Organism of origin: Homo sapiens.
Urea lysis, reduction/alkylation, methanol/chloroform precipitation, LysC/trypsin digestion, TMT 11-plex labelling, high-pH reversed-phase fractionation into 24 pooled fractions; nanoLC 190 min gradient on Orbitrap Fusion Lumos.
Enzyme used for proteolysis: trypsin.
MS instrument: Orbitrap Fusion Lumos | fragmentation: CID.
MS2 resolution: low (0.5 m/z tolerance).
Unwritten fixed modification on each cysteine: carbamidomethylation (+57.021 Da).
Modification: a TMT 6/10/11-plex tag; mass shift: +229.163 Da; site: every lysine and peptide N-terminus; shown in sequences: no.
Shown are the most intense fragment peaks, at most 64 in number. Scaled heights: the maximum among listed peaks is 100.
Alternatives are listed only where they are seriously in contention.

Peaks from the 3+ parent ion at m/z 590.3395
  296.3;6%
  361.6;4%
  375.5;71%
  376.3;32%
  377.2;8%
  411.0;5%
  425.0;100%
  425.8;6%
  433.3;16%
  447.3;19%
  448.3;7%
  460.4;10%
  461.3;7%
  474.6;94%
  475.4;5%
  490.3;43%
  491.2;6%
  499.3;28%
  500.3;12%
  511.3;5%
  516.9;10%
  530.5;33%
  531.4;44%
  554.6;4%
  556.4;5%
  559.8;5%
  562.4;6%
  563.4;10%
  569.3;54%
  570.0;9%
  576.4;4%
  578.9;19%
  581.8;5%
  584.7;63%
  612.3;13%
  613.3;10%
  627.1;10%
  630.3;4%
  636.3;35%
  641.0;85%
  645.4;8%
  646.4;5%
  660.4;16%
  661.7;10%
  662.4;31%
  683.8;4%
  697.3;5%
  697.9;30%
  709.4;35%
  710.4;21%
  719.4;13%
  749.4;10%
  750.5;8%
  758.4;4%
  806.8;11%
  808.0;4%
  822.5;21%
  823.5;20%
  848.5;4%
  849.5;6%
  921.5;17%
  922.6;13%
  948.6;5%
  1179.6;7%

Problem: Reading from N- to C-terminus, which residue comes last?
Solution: The residue is lysine (K).

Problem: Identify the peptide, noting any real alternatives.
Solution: {"PGDLHVVLDM(ox)AK": "99%"}

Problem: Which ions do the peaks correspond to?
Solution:
ion	m/z
y1 +K	376.3
y2 +A	447.3
y4 +DM(ox)	709.4
y5 +L	822.5
y6 +V	921.5
y9(2+) +LHV	636.3
b3 +PGD	499.3
b4 +L	612.3
b5 +H	749.4
b5(2+)	375.5
b6 +V	848.5
b6(2+)	425.0
b7(2+) +V	474.6
b10(2+) +LDM(ox)	661.7
b11(2+) +A	697.3
y3-H2O	576.4
y9-H2O(2+)	627.1
precursor-H2O(3+)	584.7
y1 M+1	377.2
y2 M+1	448.3
b3 M+1	500.3
y4 M+1	710.4
y6 M+1	922.6

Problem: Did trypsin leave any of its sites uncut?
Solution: None were missed.

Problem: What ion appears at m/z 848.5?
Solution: At m/z 848.5: b6, corresponding to the first 6 residues (PGDLHV), charge 1+.